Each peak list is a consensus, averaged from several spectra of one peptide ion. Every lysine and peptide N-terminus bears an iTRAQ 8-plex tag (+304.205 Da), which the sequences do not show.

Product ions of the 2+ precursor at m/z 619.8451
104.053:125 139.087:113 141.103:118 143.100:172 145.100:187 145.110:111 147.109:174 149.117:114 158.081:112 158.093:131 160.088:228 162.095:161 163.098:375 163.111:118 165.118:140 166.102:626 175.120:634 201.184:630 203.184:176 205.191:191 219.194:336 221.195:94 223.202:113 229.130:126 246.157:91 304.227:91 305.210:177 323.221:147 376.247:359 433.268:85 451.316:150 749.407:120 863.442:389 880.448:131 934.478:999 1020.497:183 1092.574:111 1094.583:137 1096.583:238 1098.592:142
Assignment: AGQTSMIAR
Reliability: 99%
Could also be: none in contention
Modifications: only the fixed ones; Elemental formula: C44[13C]7H91N16[15N]O16S; Intensity explained: 27%; Bonds covered: 6 of 8; Taxon: Escherichia coli
Assignments: 175.120 = y(1) | 863.442 = y(8) | 376.247 = b(1) | 305.210 = whole tag | 880.448 = b(6) | 158.093 = y(1)-NH3 | 229.130 = y(2)-NH3 | 104.053 = M immonium | 749.407 = b(5) | 246.157 = y(2) | 433.268 = b(2)

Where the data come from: Species sampled: Escherichia coli. Fragmented by HCD.